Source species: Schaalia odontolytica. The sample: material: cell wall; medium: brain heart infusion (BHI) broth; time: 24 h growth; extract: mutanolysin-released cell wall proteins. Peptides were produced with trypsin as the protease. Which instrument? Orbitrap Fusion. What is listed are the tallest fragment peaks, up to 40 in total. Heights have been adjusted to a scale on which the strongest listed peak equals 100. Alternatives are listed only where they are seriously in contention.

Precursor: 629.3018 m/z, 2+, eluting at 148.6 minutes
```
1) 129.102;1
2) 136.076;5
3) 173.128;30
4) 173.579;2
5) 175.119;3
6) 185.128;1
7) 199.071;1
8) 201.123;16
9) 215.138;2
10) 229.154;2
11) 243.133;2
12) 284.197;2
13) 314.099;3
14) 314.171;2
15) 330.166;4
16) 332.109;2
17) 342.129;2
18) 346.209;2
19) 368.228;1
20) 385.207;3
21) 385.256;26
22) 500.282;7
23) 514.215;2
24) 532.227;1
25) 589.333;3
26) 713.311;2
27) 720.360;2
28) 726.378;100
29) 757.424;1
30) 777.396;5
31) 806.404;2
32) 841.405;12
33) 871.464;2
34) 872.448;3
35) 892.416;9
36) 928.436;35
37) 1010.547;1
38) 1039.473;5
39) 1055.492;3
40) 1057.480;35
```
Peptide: SLESDPEDPLR (99%)
Mods: none; Formula: C52H84N14O22; Matched intensity: 84%; Bonds covered: 7 of 10; Neutral mass: 1256.589 Da; Termini: one end was not made by the enzyme
Peak identities: [(173.128, "a2+"), (175.119, "y1+"), (201.123, "b2+"), (215.138, "int. LE-CO"), (243.133, "int. LE"), (314.099, "int. ESD-H2O"), (330.166, "b3+"), (332.109, "int. ESD"), (342.129, "int. DPE"), (368.228, "y3-NH3+"), (385.256, "y3+"), (500.282, "y4+"), (514.215, "b5-H2O+"), (532.227, "b5+"), (726.378, "y6+"), (841.405, "y7+"), (928.436, "y8+"), (1039.473, "y9-H2O+"), (1057.480, "y9+")]